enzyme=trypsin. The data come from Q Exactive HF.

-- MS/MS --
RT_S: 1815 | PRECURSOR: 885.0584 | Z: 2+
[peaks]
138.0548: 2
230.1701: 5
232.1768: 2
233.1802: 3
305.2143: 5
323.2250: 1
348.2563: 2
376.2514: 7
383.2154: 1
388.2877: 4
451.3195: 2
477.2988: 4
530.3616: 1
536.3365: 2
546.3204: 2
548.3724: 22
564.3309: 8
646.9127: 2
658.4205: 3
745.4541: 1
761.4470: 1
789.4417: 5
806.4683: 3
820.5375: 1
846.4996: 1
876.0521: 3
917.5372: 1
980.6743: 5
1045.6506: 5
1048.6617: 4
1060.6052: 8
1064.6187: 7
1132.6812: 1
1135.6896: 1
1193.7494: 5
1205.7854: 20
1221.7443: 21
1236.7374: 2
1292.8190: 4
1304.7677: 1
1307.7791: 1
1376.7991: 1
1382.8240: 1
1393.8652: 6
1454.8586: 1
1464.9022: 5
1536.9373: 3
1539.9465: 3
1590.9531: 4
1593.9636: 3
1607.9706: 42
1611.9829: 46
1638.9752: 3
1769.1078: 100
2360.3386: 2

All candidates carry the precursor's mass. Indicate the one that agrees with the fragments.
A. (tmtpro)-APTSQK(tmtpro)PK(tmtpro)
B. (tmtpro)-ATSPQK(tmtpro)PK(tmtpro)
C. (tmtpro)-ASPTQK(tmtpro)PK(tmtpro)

B, namely (tmtpro)-ATSPQK(tmtpro)PK(tmtpro). Matches among the b and y ions: 7 for A, 12 for B and 7 for C.

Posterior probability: 99%
Peak identities: 305.2143 [whole tag] | 348.2563 [a1] | 376.2514 [b1] | 451.3195 [y1] | 477.2988 [b2] | 530.3616 [y2-H2O] | 536.3365 [a3] | 546.3204 [b3-H2O] | 548.3724 [y2] | 564.3309 [b3] | 646.9127 [y6++] | 658.4205 [PQK(tmtpro) internal] | 745.4541 [SPQK(tmtpro) internal] | 761.4470 [a5] | 789.4417 [b5] | 876.0521 [precursor-H2O++] | 980.6743 [y3] | 1193.7494 [a6] | 1205.7854 [y5] | 1221.7443 [b6] | 1292.8190 [y6] | 1393.8652 [y7] | 1769.1078 [precursor]